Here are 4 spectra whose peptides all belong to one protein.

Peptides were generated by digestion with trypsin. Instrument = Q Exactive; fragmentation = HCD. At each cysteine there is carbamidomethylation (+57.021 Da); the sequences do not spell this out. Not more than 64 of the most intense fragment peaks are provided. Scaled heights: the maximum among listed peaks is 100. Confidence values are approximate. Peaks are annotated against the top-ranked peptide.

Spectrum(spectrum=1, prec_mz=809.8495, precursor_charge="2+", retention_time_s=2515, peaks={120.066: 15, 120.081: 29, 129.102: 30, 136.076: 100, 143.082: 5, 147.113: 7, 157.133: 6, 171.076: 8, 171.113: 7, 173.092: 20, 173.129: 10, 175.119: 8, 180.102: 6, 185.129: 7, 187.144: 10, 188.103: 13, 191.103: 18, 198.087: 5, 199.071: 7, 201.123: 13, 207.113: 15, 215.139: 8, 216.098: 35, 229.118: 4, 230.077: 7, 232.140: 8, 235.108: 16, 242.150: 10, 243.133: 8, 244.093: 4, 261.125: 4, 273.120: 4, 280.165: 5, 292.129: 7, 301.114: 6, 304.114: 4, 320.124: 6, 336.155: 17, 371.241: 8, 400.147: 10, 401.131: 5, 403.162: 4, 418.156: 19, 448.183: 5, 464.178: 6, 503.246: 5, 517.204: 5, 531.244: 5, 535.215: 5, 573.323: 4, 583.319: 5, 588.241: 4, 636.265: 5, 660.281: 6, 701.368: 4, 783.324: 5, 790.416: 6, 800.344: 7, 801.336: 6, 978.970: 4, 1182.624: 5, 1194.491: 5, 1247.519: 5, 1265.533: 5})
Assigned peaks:
* 120.066 = y1
* 120.081 = immonium F
* 136.076 = immonium Y
* 173.092 = y2-H2O
* 188.103 = a2
* 191.103 = y2
* 198.087 = b2-H2O
* 199.071 = b2-NH3
* 201.123 = DI-CO internal
* 207.113 = AY-CO internal
* 215.139 = IE-CO internal
* 216.098 = b2
* 229.118 = DI internal
* 230.077 = GDG internal
* 235.108 = AY internal
* 243.133 = IE internal
* 244.093 = DGA internal
* 292.129 = GAY internal
* 301.114 = GDGA internal
* 304.114 = TSD internal
* 320.124 = FGD internal
* 336.155 = y3-H2O
* 400.147 = b4-H2O
* 401.131 = b4-NH3
* 418.156 = b4
* 503.246 = a5
* 531.244 = b5
* 636.265 = y7-H2O
* 660.281 = b6
* 783.324 = y8-H2O
* 800.344 = b8-H2O
* 801.336 = y8
* 1194.491 = b12
* 1247.519 = b13-H2O
* 1265.533 = b13
Best match: NTSDIESAFGDGAYAT
P(correct): 99%
Alternatives: none

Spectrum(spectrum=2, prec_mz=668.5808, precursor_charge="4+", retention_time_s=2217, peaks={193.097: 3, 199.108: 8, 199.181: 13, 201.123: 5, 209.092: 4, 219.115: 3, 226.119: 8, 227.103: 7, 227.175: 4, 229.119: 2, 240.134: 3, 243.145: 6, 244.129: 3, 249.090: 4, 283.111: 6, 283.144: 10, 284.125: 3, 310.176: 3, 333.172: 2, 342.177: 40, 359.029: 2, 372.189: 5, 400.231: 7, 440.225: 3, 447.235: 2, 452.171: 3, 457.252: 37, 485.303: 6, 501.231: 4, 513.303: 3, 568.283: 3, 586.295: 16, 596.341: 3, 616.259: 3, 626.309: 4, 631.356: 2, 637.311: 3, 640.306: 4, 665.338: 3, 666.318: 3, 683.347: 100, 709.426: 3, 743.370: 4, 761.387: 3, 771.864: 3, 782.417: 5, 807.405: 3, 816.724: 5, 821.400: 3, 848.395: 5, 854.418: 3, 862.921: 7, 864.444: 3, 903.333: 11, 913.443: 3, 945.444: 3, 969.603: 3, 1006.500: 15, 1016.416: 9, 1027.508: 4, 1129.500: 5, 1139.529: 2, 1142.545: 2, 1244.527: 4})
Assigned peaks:
* 199.108 = PE-CO internal
* 199.181 = LI-CO internal
* 201.123 = VT internal
* 209.092 = PE-H2O internal
* 226.119 = b2-NH3
* 227.103 = PE internal
* 227.175 = LI internal
* 229.119 = DL internal
* 243.145 = b2
* 244.129 = DK internal
* 249.090 = TM[+15.9949] internal
* 284.125 = PEG internal
* 333.172 = y7-H2O 2+
* 342.177 = y7 2+
* 372.189 = b3
* 400.231 = y4
* 440.225 = y5-NH3
* 452.171 = b8 2+
* 457.252 = y5
* 501.231 = b4
* 568.283 = y6-H2O
* 586.295 = y6
* 616.259 = b5
* 665.338 = y7-H2O
* 666.318 = y7-NH3
* 683.347 = y7
* 771.864 = b14 2+
* 782.417 = y8
* 821.400 = b15 2+
* 862.921 = b16-H2O 2+
* 903.333 = b8
* 945.444 = b17 2+
* 1016.416 = b9
* 1129.500 = b10
* 1244.527 = b11
Best match: NKEEN[+0.9840]GN[+0.9840]DLIDKIGVTM[+15.9949]VPEGPAGR
P(correct): 98%
Alternatives: none

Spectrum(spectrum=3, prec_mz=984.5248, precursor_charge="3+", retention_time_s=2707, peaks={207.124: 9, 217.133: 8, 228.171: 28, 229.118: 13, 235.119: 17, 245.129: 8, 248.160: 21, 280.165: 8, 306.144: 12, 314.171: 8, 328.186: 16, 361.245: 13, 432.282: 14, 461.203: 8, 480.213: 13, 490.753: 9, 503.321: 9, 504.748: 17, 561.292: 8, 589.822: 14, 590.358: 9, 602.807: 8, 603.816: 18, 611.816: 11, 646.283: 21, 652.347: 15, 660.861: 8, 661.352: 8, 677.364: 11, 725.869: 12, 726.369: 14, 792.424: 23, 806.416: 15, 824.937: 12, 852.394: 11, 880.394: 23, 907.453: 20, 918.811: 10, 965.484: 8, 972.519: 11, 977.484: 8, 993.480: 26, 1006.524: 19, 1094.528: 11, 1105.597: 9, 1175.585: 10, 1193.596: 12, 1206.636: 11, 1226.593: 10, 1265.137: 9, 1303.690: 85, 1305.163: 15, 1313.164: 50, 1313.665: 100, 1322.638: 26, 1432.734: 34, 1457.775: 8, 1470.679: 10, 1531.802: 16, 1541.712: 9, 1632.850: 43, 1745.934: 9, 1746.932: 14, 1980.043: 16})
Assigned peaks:
* 207.124 = PH-CO internal
* 217.133 = PF-CO internal
* 228.171 = VK internal
* 229.118 = VE internal
* 235.119 = PH internal
* 245.129 = PF internal
* 248.160 = y2
* 314.171 = VVD internal
* 361.245 = y3
* 432.282 = y4
* 461.203 = PFTD internal
* 503.321 = y5
* 590.358 = y6
* 603.816 = b11 2+
* 646.283 = PFTDAN internal
* 652.347 = y12 2+
* 677.364 = PHITVE internal
* 792.424 = y7
* 824.937 = b15 2+
* 907.453 = y8
* 972.519 = b9
* 1006.524 = y9
* 1105.597 = y10
* 1206.636 = b11
* 1303.690 = y12
* 1313.164 = y24 2+
* 1313.665 = y24 2+ M+1
* 1432.734 = y13
* 1531.802 = y14
* 1632.850 = y15
* 1745.934 = b16
* 1746.932 = b16 M+1
* 1980.043 = y18
Best match: VVKPFTDANPHITVEPTVVDW[+15.9949]SAALTK
P(correct): 90%
Alternatives: none

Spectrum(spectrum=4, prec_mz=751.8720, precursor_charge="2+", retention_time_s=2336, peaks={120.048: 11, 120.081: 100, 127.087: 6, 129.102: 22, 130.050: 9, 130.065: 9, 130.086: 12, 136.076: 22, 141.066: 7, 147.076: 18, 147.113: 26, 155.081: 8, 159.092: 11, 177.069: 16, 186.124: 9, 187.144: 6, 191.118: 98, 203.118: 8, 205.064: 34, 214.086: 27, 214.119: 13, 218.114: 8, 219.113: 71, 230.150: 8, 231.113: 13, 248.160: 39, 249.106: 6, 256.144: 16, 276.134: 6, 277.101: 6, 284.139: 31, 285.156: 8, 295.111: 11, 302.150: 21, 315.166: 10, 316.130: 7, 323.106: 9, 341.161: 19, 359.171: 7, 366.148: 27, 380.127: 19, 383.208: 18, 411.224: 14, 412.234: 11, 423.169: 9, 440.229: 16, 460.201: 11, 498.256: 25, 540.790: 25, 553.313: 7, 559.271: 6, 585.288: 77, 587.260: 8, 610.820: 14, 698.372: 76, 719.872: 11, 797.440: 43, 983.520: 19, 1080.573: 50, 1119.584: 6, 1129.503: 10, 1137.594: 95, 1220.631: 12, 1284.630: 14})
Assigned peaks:
* 120.081 = immonium F
* 127.087 = GP-CO internal
* 129.102 = y1-H2O
* 130.086 = y1-NH3
* 136.076 = immonium Y
* 147.113 = y1
* 155.081 = GP internal
* 159.092 = immonium W
* 177.069 = M[+15.9949]G-CO internal
* 191.118 = a2
* 205.064 = M[+15.9949]G internal
* 219.113 = b2
* 230.150 = y2-H2O
* 248.160 = y2
* 256.144 = PW-CO internal
* 284.139 = PW internal
* 295.111 = FM[+15.9949] internal
* 302.150 = b3-CH4SO
* 341.161 = GPW internal
* 359.171 = b4-CH4SO
* 366.148 = b3
* 383.208 = PWV internal
* 411.224 = y3
* 423.169 = b4
* 440.229 = GPWV internal
* 498.256 = y4
* 540.790 = y9 2+
* 585.288 = y5
* 698.372 = y6
* 719.872 = precursor-CH4SO 2+
* 797.440 = y7
* 983.520 = y8
* 1080.573 = y9
* 1119.584 = y10-H2O
* 1137.594 = y10
* 1220.631 = y11-CH4SO
* 1284.630 = y11
Best match: AFM[+15.9949]GPWVISSYTK
P(correct): 99%
Alternatives: none

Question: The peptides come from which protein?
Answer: Extracellular solute-binding protein family 1 (Cthe_1020, A3DE73, Acetivibrio thermocellus).

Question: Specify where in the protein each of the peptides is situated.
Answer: VVKPFTDANPHITVEPTVVDWSAALTK (70-96), NTSDIESAFGDGAYAT (275-290), AFMGPWVISSYTK (291-303), NKEENGNDLIDKIGVTMVPEGPAGR (304-328).

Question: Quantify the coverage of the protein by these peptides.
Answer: 81 of 459 residues covered (18%).